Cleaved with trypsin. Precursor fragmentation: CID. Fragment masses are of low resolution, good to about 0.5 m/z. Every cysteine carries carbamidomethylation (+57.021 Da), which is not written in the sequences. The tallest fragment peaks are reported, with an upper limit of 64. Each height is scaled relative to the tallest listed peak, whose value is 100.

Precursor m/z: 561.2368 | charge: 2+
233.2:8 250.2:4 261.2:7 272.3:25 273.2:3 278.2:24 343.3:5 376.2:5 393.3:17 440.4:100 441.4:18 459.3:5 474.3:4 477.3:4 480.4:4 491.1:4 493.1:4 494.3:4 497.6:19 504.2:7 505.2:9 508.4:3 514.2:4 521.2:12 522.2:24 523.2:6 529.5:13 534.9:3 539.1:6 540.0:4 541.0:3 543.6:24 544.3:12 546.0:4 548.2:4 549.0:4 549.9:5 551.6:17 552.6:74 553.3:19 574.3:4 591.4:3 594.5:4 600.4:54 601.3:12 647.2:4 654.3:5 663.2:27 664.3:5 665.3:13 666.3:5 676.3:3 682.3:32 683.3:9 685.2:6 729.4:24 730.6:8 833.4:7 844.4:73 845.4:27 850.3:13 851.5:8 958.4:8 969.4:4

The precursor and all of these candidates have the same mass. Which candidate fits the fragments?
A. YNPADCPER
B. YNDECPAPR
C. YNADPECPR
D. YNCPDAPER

B, peptide YNDECPAPR. Compare the matched b and y ions: 4 for A, 12 for B, 5 for C and 4 for D.

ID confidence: almost certain, 99%
Interpreted peaks:
272.3,y2
343.3,y3
440.4,y4
600.4,y5
729.4,y6
844.4,y7
958.4,y8
278.2,b2
393.3,b3
522.2,b4
682.3,b5
850.3,b7
261.2,b2-NH3
376.2,b3-NH3
504.2,b4-H2O
505.2,b4-NH3
665.3,b5-NH3
833.4,b7-NH3
250.2,a2
654.3,a5
552.6,precursor-H2O^2
441.4,y4+i
523.2,b4+i
601.3,y5+i
666.3,b5-NH3+i
683.3,b5+i
730.6,y6+i
845.4,y7+i
851.5,b7+i